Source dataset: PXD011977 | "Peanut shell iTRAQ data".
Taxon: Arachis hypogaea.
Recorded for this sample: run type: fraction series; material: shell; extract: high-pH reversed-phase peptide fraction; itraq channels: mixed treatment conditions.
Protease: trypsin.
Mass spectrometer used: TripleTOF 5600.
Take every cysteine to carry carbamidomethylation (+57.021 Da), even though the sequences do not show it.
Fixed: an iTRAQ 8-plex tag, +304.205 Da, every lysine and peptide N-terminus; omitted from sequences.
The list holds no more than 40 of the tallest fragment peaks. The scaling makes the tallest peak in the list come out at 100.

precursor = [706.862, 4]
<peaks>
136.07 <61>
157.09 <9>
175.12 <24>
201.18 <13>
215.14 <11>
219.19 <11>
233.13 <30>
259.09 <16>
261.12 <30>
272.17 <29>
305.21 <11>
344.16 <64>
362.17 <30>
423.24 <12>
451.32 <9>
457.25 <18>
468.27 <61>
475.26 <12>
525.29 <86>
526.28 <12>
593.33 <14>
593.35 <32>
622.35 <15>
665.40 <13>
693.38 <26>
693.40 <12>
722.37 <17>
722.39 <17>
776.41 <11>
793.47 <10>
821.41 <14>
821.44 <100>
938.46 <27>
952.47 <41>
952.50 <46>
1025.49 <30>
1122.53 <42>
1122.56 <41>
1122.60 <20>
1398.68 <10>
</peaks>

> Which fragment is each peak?
175.12 (y1 +R), 423.24 (y3 +TF), 593.35 (y5 +GL), 722.37 (y6 +E), 938.46 (y8 +SE), 1025.49 (y9 +S), 1122.53 (y10 +P), 1398.68 (y12 +LY), 468.27 (b1 +Y), 525.29 (b2 +G), 622.35 (b3 +P), 693.38 (b4 +A), 821.44 (b5 +Q), 952.50 (b6 +M), 215.14 (internal-TL), 233.13 (internal-PY-CO), 259.09 (internal-EE), 261.12 (internal-PY), 362.17 (internal-PYT), 136.07 (immonium Y), 305.21 (intact tag)

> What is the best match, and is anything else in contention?
YGPAQMPYTLLYPSSEEGLTFR
Chance of being right: 99%

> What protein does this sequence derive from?
Lipoxygenase (Ahy_B09g095845, A0A444XH89), residues 838 to 859; the same sequence is also encoded elsewhere (other genes: 2).

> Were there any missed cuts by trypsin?
Count: 0.

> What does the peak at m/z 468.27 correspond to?
The peak at m/z 468.27 comes from b1, that is, the first residue (Y), charge 1+.